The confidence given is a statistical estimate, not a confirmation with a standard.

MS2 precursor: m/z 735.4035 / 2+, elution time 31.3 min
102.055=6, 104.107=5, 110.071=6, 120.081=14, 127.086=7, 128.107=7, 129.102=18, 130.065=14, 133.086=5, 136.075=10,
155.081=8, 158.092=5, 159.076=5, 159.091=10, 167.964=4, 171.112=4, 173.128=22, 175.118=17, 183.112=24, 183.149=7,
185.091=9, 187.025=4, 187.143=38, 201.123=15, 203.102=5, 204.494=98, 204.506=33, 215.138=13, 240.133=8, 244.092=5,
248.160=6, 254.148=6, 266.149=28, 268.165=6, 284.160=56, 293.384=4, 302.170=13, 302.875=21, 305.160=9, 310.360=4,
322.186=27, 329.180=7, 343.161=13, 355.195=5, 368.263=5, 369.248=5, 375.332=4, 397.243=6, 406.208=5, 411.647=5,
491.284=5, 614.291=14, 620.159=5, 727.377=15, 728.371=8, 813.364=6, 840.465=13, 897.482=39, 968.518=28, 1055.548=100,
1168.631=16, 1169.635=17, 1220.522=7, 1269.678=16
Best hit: VTTISAGLIYEFR
Estimated confidence: near certain
Alternatives: none
PTMs: none
Calculated mass: 1468.7926 Da
Intensity explained: 59%
Backbone bonds with an ion: 10 of 12
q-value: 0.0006
From protein: Titin (Ttn, A2ASS6)
Protein positions: 28520-28532
Organism: Mus musculus
Observed mass: 1468.792 Da
Peak identities: {"imm. E": 102.06, "imm. F": 120.08, "imm. Y": 136.08, "y1-NH3+": 158.09, "int(SA)": 159.08, "int(GL)": 171.11, "a2+": 173.13, "y1+": 175.12, "b2-H2O+": 183.11, "int(TT-H2O)": 185.09, "int(TI-CO)": 187.14, "b2+": 201.12, "int(TT)": 203.10, "int(TI)": 215.14, "b3-H2O+": 284.16, "b3+": 302.17, "y2-NH3+": 305.16, "y2+": 322.19, "int(ISAG)": 329.18, "b4-H2O+": 397.24, "y4+": 614.29, "y5+": 727.38, "y6+": 840.47, "y7+": 897.48, "y8+": 968.52, "y9+": 1055.55, "y10+": 1168.63, "y10+ iso1": 1169.64, "y11+": 1269.68}

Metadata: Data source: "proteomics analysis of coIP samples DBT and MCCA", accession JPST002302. Taxon: Mus musculus. Recorded for this sample: genotype: wild type; treatment: IgG control pull-down. The proteins had been digested by trypsin. Instrument = Q Exactive; fragmentation = HCD.